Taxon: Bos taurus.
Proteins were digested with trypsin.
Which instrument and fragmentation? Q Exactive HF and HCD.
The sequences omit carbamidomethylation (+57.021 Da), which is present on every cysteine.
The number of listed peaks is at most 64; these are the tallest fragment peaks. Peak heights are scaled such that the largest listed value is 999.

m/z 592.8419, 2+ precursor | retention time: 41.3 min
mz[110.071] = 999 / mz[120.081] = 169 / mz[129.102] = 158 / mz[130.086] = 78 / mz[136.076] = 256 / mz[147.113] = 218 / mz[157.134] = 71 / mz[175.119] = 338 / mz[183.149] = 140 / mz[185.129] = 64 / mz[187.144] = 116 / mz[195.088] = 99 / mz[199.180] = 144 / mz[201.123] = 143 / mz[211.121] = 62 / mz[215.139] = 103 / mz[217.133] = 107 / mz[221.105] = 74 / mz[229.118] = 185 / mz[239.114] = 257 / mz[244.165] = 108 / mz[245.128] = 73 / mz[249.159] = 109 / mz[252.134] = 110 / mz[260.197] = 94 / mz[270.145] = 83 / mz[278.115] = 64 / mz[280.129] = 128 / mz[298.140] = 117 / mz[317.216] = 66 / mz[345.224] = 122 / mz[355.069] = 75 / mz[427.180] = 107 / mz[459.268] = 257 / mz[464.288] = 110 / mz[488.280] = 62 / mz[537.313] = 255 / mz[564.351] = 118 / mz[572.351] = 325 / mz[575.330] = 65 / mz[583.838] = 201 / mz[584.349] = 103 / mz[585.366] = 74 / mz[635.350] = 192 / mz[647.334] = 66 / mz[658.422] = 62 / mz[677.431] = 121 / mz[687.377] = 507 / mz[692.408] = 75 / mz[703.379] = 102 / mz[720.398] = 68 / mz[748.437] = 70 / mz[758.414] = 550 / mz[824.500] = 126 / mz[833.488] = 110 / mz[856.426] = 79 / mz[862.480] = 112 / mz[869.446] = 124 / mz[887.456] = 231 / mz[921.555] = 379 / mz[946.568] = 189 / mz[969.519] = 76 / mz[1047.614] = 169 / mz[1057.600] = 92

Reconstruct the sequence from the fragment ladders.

Since the precursor at m/z 592.8419 has charge 2+, its neutral mass is 1183.669 Da.

From a start of water plus a proton (19.018), the y ions read from the C-terminal end:
y1 147.113: +128.095 = K
y2 260.197: +113.084 = L/I
y3 317.216: +57.019 = G
y4 464.288: +147.072 = F
y6 720.398: +256.110 = a gap consistent with Q + Q
y7 833.488: +113.090 = L/I
y8 946.568: +113.080 = L/I
y9 1047.614: +101.046 = T
MH+ exceeds the last y ion by 137.06, corresponding to H

That gives HTLL[256.110 Da]FGLK; these steps do not settle the rest. Mass does not tell L from I, so L stands for either.

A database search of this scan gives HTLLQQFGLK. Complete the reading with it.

Gap 256.110 -> QQ (256.117)
Peptide mass: 1183.671 Da (calculated).

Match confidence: firm, 99%
Peak labels:
y1: 147.113
y2: 260.197
y3: 317.216
y4: 464.288
y6: 720.398
y7: 833.488
y8: 946.568
y9: 1047.614
b2: 239.114
y1-H2O: 129.102
y1-NH3: 130.086
b2-H2O: 221.105
b5-H2O: 575.330
b6-H2O: 703.379
a2: 211.121
prec-H2O++: 583.838
imm H: 110.071
imm F: 120.081